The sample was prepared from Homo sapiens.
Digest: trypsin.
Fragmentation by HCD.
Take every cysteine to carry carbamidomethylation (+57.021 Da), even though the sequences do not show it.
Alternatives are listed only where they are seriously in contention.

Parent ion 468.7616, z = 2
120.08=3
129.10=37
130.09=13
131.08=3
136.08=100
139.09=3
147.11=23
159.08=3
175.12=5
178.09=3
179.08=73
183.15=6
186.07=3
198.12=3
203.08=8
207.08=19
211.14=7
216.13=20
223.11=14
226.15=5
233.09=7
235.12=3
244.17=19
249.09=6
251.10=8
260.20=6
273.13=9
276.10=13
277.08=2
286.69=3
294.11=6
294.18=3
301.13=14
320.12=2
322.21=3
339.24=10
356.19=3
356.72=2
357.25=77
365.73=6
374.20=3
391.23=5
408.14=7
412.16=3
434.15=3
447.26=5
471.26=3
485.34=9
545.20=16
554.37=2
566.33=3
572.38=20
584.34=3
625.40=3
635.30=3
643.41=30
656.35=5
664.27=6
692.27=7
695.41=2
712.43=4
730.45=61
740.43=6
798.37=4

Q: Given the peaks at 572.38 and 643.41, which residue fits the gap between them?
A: The spacing of 71.03 matches alanine (A), whose residue mass is 71.04.

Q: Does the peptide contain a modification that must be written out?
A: Yes. Reportable: carbamylation on the N-terminus.

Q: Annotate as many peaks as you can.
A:
ion	m/z
Y immonium	136.08
y3	357.25
a1	179.08
y7	730.45
y1-H2O	129.10
y6	643.41
y1	147.11
y5	572.38
int. SK	216.13
b1	207.08
b2-H2O	276.10
y1-NH3	130.09
y3-H2O	339.24
y4	485.34
int. PL	211.14
int. PL-CO	183.15
y2	260.20
y7++	365.73
b2	294.11
int. KP	226.15
y7-H2O	712.43
y6-H2O	625.40
int. SK-H2O	198.12
int. SA	159.08
y5++	286.69
y6++	322.21
int. SA-CO	131.08
int. SASK	374.20
y5-H2O	554.37
y7-H2O++	356.72

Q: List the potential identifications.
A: (carb)-YSASKPLK - 99%

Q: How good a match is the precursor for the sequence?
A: Taking 468.7611 as the calculated m/z, the error equals +1.1 ppm.

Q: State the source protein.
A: Adenosylhomocysteinase (AHCY, P23526), residues 39 to 46.

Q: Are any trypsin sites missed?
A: Zero.

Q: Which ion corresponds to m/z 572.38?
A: At m/z 572.38 the ion is y5, which denotes the last 5 residues (SKPLK), charge 1+.